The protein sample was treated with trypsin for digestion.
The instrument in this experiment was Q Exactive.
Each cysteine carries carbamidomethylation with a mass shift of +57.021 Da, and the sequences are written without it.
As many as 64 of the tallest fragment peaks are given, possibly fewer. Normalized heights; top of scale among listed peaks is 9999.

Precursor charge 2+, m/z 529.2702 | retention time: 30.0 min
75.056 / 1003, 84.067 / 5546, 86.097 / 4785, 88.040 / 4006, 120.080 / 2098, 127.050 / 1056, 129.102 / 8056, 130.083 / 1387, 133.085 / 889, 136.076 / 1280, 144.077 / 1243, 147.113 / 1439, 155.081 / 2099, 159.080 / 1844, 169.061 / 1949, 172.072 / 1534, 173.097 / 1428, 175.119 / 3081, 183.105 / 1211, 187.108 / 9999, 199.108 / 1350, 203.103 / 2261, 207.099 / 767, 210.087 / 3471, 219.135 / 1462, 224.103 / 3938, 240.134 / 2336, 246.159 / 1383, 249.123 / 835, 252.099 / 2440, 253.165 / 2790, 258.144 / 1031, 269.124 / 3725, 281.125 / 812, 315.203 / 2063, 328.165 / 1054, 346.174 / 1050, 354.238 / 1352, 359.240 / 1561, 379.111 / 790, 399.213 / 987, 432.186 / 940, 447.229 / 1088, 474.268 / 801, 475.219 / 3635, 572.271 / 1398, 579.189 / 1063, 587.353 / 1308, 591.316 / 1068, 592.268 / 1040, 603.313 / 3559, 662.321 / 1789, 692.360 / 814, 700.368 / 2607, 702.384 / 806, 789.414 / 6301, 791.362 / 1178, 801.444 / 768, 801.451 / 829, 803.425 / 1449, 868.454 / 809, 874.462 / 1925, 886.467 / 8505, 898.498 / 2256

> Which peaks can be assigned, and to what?
imm F = 120.08, a2 = 144.08, b2 = 172.07, y2 = 187.11, b3-NH3 = 252.10, b3 = 269.12, y3 = 315.20, int(PTF-H2O) = 328.17, int(PTF) = 346.17, int(PTFE) = 475.22, int(PPTFE) = 572.27, y5 = 591.32, int(PTFEK) = 603.31, y6 = 692.36, int(PPTFEK) = 700.37, y7 = 789.41, y8-H2O = 868.45, y8 = 886.47

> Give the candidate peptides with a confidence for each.
NGPPTFEKPA
Match confidence: 0.99